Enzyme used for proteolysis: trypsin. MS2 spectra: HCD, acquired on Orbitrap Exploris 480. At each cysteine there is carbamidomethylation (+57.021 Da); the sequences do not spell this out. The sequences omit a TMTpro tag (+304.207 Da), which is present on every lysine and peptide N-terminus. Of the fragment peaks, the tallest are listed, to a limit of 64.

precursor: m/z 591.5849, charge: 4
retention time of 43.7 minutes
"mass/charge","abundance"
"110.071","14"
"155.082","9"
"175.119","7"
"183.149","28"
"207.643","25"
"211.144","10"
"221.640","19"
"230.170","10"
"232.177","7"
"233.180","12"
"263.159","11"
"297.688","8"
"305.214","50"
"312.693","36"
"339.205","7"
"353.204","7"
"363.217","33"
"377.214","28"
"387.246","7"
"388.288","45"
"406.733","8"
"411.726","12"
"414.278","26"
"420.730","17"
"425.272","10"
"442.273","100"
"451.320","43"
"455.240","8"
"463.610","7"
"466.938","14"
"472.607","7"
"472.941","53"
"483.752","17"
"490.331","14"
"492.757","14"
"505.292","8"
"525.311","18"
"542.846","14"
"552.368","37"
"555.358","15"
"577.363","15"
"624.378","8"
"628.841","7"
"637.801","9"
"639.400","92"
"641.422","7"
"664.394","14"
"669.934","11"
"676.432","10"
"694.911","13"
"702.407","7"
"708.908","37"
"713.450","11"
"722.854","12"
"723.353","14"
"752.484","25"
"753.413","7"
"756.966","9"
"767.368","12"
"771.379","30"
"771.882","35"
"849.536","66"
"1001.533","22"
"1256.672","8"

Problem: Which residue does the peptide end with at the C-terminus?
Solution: It is lysine (K).

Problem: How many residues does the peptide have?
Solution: It has 13 residues.

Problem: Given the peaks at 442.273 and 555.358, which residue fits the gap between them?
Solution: The difference is 113.085, which corresponds to leucine or isoleucine (L/I), residue mass 113.084.

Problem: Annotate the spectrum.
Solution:
451.320	y(1) +K
552.368	y(2) +T
639.400	y(3) +S
752.484	y(4) +L
849.536	y(5) +P
425.272	y(5)++
641.422	y(6)++ +K
669.934	y(7)++ +G
713.450	y(8)++ +S
756.966	y(9)++ +S
442.273	b(1) +H
221.640	b(1)++
555.358	b(2) +L
624.378	b(3)-H3PO4
312.693	b(3)-H3PO4++
377.214	b(4)-H3PO4++
420.730	b(5)-H3PO4++
492.757	b(7)-H3PO4++
708.908	b(8)-H3PO4++
414.278	a(1)
183.149	int(PL-CO)
211.144	int(PL)
490.331	int(GK)
577.363	int(SGK)
664.394	int(SSGK)
110.071	Imm-H
305.214	tag ion

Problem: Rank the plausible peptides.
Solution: HLS[Phospho]ESSGKPLSTK
How sure: confident, 99%

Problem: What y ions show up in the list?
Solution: y1, y2, y3, y4, y5, y6, y7, y8 and y9.

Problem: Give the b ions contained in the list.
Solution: b1 and b2.

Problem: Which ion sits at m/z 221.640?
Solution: The identity of the m/z 221.640 peak is b(1)++: the first residue (H), charge 2+.